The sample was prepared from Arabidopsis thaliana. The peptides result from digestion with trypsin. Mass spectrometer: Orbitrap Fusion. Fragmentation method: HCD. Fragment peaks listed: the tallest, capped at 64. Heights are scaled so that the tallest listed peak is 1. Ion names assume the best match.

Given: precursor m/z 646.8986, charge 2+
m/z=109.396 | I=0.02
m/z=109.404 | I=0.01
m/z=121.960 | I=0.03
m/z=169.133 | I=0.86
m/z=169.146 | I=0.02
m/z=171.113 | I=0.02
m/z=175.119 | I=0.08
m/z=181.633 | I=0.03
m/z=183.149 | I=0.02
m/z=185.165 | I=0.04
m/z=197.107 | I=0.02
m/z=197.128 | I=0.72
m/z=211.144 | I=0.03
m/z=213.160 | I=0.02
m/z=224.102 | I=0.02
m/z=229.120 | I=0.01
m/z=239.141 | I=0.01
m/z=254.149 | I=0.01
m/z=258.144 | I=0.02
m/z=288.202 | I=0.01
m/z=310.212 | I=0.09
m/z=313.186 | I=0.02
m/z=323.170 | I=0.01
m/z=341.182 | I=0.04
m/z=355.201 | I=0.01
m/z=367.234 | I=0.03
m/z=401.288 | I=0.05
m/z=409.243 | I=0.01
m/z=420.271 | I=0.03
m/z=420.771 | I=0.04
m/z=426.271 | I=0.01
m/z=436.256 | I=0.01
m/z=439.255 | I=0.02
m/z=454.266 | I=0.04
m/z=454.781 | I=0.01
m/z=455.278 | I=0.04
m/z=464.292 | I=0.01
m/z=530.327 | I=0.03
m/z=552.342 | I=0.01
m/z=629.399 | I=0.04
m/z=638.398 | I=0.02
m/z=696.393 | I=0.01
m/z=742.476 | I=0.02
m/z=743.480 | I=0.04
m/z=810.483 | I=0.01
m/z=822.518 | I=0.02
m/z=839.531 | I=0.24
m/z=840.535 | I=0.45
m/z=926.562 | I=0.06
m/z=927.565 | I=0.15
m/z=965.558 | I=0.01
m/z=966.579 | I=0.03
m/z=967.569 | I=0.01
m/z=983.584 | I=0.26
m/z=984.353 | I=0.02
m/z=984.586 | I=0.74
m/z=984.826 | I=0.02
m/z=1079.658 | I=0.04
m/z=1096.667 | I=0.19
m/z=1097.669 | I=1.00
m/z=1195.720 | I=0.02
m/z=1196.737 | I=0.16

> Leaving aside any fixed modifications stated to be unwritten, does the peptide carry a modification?
None to report.

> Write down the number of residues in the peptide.
The peptide is 12 residues long.

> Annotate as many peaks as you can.
175.119	y1
288.202	y2
401.288	y3
530.327	y4
629.399	y5
742.476	y6
839.531	y7
420.271	y7++
926.562	y8
983.584	y9
1096.667	y10
1195.720	y11
197.128	b2
310.212	b3
367.234	b4
454.266	b5
822.518	y7-NH3
454.781	y8-H2O++
455.278	y8-NH3++
1079.658	y10-NH3
436.256	b5-H2O
169.133	a2
426.271	a5
171.113	internal-IG
183.149	internal-PL-CO
185.165	internal-VI-CO
211.144	internal-PL
213.160	internal-VI
229.120	internal-VE
258.144	internal-IGS
439.255	internal-PLVE
552.342	internal-PLVEL

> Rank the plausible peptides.
PVIGSPLVELLR [99%]